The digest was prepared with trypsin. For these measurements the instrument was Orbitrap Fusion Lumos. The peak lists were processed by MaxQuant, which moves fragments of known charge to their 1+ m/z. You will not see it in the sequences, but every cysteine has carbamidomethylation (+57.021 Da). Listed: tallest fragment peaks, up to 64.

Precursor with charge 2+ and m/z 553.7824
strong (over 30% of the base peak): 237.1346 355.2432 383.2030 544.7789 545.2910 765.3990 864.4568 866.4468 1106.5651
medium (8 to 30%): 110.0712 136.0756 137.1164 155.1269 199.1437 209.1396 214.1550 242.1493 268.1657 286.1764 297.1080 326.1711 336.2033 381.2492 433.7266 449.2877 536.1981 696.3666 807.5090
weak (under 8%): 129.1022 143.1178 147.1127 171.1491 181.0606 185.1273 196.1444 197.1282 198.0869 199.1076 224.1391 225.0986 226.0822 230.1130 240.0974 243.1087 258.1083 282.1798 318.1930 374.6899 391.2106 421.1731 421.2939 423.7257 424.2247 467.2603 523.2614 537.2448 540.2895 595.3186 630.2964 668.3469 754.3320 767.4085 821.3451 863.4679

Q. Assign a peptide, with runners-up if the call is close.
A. QNPATQNAPR(+10.01) (secure, 99%)

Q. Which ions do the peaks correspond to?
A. 185.1273 = y1, 282.1798 = y2, 467.2603 = y4, 595.3186 = y5, 696.3666 = y6, 767.4085 = y7, 864.4568 = y8, 243.1087 = b2, 423.7257 = y8-H2O++, 225.0986 = b2-H2O, 226.0822 = b2-NH3, 544.7789 = parent-H2O++, 1106.5651 = parent